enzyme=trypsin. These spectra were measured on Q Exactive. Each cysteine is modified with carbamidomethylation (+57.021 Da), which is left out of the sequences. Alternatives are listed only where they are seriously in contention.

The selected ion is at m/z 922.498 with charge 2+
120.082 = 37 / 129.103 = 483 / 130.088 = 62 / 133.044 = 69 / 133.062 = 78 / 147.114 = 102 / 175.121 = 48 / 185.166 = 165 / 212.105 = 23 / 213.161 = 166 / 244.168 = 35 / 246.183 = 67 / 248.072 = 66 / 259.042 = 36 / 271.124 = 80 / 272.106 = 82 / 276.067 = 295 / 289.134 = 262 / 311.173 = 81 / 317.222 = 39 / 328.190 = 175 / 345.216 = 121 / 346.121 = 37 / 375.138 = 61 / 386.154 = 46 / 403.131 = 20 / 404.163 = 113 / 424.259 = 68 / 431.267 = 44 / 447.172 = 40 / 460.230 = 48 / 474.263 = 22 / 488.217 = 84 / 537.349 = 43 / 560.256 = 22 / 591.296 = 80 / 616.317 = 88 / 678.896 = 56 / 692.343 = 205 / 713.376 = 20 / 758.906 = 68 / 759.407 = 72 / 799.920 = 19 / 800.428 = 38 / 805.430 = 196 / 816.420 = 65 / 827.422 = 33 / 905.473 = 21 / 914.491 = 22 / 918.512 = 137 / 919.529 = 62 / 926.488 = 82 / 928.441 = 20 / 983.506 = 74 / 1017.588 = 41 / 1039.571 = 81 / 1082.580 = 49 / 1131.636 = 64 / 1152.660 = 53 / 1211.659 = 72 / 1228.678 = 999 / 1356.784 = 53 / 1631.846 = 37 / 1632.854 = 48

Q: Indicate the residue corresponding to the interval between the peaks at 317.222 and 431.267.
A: The gap comes to 114.045. The residue that fits is asparagine (N), residue mass 114.043.

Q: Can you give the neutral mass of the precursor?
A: Mass (neutral) 1842.981 Da, computed as (m/z − 1.00728) × 2.

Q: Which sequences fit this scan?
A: IVDCKPNVILTCNAVK - high, 99%

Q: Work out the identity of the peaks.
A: {"y11": 1228.68, "y1-H2O": 129.10, "DC internal": 276.07, "CK internal": 289.13, "y6": 692.34, "y7": 805.43, "b3": 328.19, "b2": 213.16, "a2": 185.17, "y8": 918.51, "DCK internal": 404.16, "y1": 147.11, "b5": 616.32, "b4": 488.22, "b8": 926.49, "PNV internal": 311.17, "b9": 1039.57, "y5": 591.30, "y11-NH3": 1211.66, "y13²⁺ isotope": 759.41, "immonium C(cam)": 133.04, "PNVI internal": 424.26, "y13²⁺": 758.91, "y2": 246.18, "DC-CO internal": 248.07, "y14²⁺": 816.42, "y10": 1131.64, "y1-NH3": 130.09, "VDC internal": 375.14, "y12²⁺": 678.90, "y12": 1356.78, "b10": 1152.66, "a4": 460.23, "y14 isotope": 1632.85, "y4": 431.27, "PNVIL internal": 537.35, "y9": 1017.59, "TCNA internal": 447.17, "y3": 317.22, "y14": 1631.85, "CNA internal": 346.12, "b7": 827.42, "PN internal": 212.11, "b6": 713.38, "b14²⁺": 799.92}